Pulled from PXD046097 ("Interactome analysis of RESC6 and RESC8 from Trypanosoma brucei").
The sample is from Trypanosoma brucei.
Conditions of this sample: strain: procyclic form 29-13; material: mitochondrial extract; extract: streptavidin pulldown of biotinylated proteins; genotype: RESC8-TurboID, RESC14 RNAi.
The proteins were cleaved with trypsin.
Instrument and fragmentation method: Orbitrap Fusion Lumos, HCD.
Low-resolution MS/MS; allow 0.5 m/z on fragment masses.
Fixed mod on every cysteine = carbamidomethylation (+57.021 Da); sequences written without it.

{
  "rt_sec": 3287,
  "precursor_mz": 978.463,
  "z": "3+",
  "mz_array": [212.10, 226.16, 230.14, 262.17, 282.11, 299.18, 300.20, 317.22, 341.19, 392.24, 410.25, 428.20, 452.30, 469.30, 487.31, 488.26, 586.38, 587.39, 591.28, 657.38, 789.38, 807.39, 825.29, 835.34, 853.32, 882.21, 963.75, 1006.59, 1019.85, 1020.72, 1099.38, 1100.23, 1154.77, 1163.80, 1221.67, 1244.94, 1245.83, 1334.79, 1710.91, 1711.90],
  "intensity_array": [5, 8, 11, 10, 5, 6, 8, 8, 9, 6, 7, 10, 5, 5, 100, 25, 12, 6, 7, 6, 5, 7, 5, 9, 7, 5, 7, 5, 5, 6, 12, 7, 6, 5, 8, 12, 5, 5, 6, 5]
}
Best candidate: ESTQYQSALYSFGHLSQGYEAVPQDK
Est. probability: 90%
Formula: C130H189N33O45; Calculated monoisotopic mass: 2932.3515 Da; Intensity explained: 64%; Backbone bonds with an ion: 11 of 25; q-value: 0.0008; Residues whose order the peaks leave open: E1-Q4, Y5-Q6, S7-L9, S11-H14, S16-Q17, G18-E20, P23-Q24, D25-K26
Explained peaks:
m/z 262.17: y2
m/z 300.20: b3-H2O
m/z 428.20: b4-H2O
m/z 469.30: y4-H2O
m/z 487.31: y4
m/z 488.26: y4 M+1
m/z 586.38: y5
m/z 587.39: y5 M+1
m/z 591.28: b5-H2O
m/z 657.38: y6
m/z 807.39: b7-NH3
m/z 882.21: y16²⁺
m/z 963.75: y17²⁺
m/z 1006.59: y9
m/z 1099.38: y20²⁺
m/z 1221.67: y11
m/z 1244.94: y22²⁺
m/z 1334.79: y12